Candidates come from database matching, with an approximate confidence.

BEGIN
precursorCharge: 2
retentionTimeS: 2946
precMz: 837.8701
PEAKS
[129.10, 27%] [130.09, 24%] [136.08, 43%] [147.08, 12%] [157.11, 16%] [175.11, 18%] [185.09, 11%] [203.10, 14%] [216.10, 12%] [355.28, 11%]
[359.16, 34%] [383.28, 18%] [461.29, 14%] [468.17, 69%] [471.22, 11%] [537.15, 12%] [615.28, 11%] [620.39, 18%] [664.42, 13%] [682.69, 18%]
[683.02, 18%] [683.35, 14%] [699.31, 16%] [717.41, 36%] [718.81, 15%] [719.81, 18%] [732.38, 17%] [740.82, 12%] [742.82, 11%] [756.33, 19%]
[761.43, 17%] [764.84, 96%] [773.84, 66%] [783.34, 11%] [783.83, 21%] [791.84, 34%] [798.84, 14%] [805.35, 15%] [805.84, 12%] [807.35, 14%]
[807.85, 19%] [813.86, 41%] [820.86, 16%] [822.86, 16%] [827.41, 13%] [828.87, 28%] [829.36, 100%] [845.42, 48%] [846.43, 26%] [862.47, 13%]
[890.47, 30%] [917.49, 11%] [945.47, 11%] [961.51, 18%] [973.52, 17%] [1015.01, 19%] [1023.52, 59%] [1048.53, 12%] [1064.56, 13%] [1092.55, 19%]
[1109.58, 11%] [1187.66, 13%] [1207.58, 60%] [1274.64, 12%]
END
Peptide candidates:
* RIITYNEAMDSPDQ and a sodium ion in place of a proton (+21.982 Da), position not fixed by the fragments 90%
Species: Mus musculus
Peak annotations: 829.36 precursor-NH3++ | 764.84 b13++ | 468.17 y4 | 1207.58 b10 | 136.08 imm(Y) | 890.47 b7 | 828.87 precursor-H2O++ | 756.33 b13-NH3++ | 1092.55 b9 | 383.28 b3 | 961.51 b8 | 761.43 b6 | 862.47 a7 | 1064.56 a9 | 147.08 y1 | 355.28 a3

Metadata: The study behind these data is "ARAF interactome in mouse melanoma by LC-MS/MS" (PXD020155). Sample from Mus musculus. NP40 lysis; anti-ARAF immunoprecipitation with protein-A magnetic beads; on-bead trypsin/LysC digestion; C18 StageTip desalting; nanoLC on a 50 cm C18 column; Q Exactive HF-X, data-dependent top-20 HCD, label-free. Recorded for this sample: strain: NRAS-mutated mouse melanoma cells; material: cultured melanoma cells; medium: HAM F-12 with 10% fetal bovine serum; extract: anti-ARAF immunoprecipitation, on-bead tryptic digest. The digestion used trypsin. Acquisition: HCD on Q Exactive HF-X.